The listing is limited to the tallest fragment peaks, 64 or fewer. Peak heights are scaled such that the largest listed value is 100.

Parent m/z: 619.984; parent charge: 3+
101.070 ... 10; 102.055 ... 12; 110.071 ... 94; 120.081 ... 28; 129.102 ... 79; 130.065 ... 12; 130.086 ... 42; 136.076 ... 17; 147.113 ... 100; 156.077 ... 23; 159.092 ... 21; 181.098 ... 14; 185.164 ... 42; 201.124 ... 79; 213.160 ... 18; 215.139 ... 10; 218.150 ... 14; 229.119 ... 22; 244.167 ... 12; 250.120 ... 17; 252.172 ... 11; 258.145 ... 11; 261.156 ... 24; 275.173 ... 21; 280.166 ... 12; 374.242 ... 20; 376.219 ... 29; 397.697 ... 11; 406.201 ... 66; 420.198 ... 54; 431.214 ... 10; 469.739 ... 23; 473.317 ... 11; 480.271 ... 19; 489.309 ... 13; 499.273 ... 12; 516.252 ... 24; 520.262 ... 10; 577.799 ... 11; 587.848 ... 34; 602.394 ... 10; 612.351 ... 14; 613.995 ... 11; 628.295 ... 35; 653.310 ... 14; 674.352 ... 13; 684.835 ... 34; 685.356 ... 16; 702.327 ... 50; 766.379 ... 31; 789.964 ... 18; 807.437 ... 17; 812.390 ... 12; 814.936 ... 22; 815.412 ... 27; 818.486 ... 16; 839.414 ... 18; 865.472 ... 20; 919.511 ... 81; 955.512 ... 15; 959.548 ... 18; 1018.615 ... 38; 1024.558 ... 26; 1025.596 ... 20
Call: SRSGQWHVTSELLTGAK at M+1 [probable]
Calculated monoisotopic mass: 1855.9541 Da
Intensity explained: 54%
Backbone bonds with an ion: 11 of 16
Source protein: Transmembrane protein 132E (TMEM132E, Q6IEE7)
Assigned peaks: 101.070 is immonium Q | 102.055 is immonium E | 110.071 is immonium H | 129.102 is y1-H2O | 130.086 is y1-NH3 | 147.113 is y1 | 159.092 is immonium W | 201.124 is y2-NH3 | 215.139 is internal LT | 218.150 is y2 | 250.120 is b5-NH3²⁺ | 258.145 is y3-NH3 | 275.173 is y3 | 376.219 is y4 | 420.198 is b7²⁺ | 431.214 is internal TSEL | 469.739 is b8²⁺ | 489.309 is y5 | 516.252 is b5 | 520.262 is b9²⁺ | 602.394 is y6 | 613.995 is prec-NH3³⁺ | 628.295 is b11²⁺ | 684.835 is b12²⁺ | 702.327 is b6 | 919.511 is y9

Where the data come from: The biological source of the sample is Homo sapiens. Proteins were subjected to digestion with trypsin. Tandem mass spectra were obtained by HCD.